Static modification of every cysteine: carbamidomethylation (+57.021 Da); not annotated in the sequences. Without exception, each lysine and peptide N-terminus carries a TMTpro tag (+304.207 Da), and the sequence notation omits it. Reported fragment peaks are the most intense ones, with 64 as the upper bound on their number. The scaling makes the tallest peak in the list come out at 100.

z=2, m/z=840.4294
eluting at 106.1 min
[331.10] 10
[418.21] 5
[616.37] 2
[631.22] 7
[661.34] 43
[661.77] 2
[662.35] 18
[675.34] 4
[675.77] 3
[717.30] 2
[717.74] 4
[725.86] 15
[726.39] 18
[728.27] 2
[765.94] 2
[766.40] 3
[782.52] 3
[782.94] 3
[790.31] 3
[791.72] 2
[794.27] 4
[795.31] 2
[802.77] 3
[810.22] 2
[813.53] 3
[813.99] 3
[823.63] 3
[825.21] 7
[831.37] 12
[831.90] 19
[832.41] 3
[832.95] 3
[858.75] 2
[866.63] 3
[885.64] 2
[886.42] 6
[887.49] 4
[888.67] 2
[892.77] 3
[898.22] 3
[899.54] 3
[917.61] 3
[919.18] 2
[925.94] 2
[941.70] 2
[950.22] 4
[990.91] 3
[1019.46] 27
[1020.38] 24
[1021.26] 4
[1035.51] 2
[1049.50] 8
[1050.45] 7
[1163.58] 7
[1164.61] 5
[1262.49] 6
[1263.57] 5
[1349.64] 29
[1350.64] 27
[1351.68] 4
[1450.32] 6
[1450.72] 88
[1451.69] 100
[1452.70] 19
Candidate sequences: {"LGWPQYNWTPN": "confident"}
Modified residues: only the fixed ones
Matched intensity: 63%
Bond coverage: 7 of 10
Measured neutral mass: 1678.844 Da
Cleavage: one end was not made by the enzyme
Labelled peaks: 1451.69 (b9 isotope) | 1450.72 (b9) | 661.34 (b3) | 1349.64 (b8) | 1350.64 (b8 isotope) | 1019.46 (y8) | 831.37 (precursor-H2O(2+)) | 331.10 (y3) | 1049.50 (b6) | 631.22 (y5) | 1163.58 (b7) | 1262.49 (y10) | 886.42 (b5) | 1263.57 (y10 isotope) | 418.21 (b1) | 1164.61 (b7 isotope) | 887.49 (b5 isotope) | 794.27 (y6) | 795.31 (y6 isotope)

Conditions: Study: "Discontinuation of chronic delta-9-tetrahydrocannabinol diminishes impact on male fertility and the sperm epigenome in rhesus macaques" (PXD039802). The sample under study is from Macaca mulatta. Sample details: run type: fraction series; material: seminal fluid; mixed conditions: pre-THC, moderate THC, heavy THC and post-discontinuation samples plus pooled reference. Peptides were produced with trypsin as the protease. Run on Orbitrap Fusion. Low-resolution MS/MS; allow 0.5 m/z on fragment masses.